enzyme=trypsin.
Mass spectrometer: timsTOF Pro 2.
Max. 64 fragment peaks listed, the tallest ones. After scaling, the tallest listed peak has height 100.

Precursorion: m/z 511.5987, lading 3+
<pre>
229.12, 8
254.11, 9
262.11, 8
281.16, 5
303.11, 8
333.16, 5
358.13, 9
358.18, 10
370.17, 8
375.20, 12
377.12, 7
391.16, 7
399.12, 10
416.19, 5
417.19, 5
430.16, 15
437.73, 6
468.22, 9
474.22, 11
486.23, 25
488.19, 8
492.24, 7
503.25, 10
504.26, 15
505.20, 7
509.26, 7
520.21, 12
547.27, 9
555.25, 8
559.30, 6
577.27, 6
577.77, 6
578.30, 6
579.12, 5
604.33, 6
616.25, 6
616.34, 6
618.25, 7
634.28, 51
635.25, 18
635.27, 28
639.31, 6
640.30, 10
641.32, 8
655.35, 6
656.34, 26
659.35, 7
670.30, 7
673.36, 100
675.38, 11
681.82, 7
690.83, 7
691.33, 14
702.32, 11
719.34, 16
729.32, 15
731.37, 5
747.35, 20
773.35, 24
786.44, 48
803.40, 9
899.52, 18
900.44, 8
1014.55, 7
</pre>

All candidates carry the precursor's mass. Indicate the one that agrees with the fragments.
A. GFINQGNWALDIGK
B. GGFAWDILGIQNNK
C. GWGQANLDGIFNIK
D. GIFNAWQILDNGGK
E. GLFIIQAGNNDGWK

Candidate B: GGFAWDILGIQNNK. b and y ion matches: 0 for A, 10 for B, 0 for C, 2 for D and 0 for E.

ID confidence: high
Assignments:
y3 +NNK: 375.20
y4 +Q: 503.25
y5 +I: 616.34
y6 +G: 673.36
y7 +L: 786.44
y8 +I: 899.52
y9 +D: 1014.55
b3 +GGF: 262.11
b4 +A: 333.16
b7 +WDI: 747.35
y4-17: 486.23
y6-17: 656.34
b6-18: 616.25
a7: 719.34
internal FAWD: 520.21